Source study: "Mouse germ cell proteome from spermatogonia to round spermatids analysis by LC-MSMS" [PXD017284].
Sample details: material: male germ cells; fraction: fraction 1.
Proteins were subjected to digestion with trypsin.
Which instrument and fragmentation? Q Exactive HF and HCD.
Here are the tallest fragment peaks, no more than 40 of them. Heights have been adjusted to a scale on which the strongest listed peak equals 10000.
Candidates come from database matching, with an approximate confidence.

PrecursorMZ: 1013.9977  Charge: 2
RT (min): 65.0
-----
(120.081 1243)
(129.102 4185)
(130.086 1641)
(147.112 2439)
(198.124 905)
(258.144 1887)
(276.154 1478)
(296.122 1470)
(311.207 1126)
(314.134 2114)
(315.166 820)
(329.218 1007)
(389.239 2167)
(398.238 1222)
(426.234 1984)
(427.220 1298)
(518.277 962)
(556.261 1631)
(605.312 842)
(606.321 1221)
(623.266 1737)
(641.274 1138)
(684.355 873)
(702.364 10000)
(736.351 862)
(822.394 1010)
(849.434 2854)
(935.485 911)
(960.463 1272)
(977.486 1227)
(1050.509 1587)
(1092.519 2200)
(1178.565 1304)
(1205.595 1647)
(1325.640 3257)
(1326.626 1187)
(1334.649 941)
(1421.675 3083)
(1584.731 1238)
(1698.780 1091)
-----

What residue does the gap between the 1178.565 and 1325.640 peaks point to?
The separation is 147.075, consistent with phenylalanine (F) at residue mass 147.068.

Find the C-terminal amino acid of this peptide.
Lysine, i.e. K.

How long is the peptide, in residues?
It has 17 residues.

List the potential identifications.
KSINYSELDQFPSELEK [99%]

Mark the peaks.
120.08  imm(F)
129.10  y(1)-H2O
130.09  y(1)-NH3
147.11  y(1)
198.12  b(2)-H2O
258.14  y(2)-H2O
276.15  y(2)
296.12  internal PSE-H2O
311.21  b(3)-H2O
314.13  internal PSE
315.17  internal SIN
329.22  b(3)
389.24  y(3)
426.23  b(4)-NH3
427.22  internal PSEL
518.28  y(4)
556.26  internal PSELE
605.31  y(5)
606.32  b(5)
684.36  y(6)-H2O
702.36  y(6)
822.39  b(7)
849.43  y(7)
935.49  b(8)
960.46  y(8)-NH3
977.49  y(8)
1050.51  b(9)
1092.52  y(9)
1178.57  b(10)
1205.60  y(10)
1325.64  b(11)
1334.65  y(11)
1421.68  y(12)
1584.73  y(13)
1698.78  y(14)

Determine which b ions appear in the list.
b3, b5, b7, b8, b9, b10 and b11.